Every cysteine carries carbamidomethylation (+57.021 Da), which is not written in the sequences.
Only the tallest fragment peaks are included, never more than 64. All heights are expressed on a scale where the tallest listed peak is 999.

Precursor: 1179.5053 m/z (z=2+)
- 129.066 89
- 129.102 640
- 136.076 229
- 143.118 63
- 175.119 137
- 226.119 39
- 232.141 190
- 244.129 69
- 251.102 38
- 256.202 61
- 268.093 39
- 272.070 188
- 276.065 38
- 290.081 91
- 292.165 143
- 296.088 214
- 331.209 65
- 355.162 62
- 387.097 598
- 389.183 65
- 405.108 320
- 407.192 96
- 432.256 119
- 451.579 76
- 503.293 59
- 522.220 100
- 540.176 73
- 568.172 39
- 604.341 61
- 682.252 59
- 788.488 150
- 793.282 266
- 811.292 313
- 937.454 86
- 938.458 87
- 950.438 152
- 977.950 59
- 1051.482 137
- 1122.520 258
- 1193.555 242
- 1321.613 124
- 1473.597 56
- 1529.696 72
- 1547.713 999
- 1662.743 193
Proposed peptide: ECDYKDPEQAATGECTATVGR
Match confidence: 0.99
Modifications: only the fixed ones; Chemical formula: C94H148N28O39S2; Calculated monoisotopic mass: 2356.9900 Da; Precursor error: +2.6 ppm; Bonds covered: 16 of 20; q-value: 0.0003; Source protein: Thiol proteinase inhibitor (KNG1, A0A5F5PUE2); Observed mass: 2356.996 Da; Order not fixed by the main ion series: E1-C2, P7-E8, G13-C15
Interpreted peaks:
136.08,immonium Y
175.12,y(1)
232.14,y(2)
244.13,internal-KD
272.07,b(2)-18
276.07,internal-CD
290.08,b(2)
292.17,internal-YK
331.21,y(3)
355.16,internal-PEQ
387.10,b(3)-18
405.11,b(3)
407.19,internal-DYK
432.26,y(4)
503.29,y(5)
522.22,internal-DYKD
540.18,a(4)
568.17,b(4)
604.34,y(6)
793.28,b(6)-18
811.29,b(6)
950.44,y(9)
1051.48,y(10)
1122.52,y(11)
1193.56,y(12)
1321.61,y(13)
1529.70,y(15)-18
1547.71,y(15)
1662.74,y(16)

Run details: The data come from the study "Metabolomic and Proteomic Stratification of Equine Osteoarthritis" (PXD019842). Species sampled: Equus caballus. Sample conditions: material: synovial fluid; extract: native (no depletion). Proteolytic enzyme: trypsin. MS instrument: Q Exactive.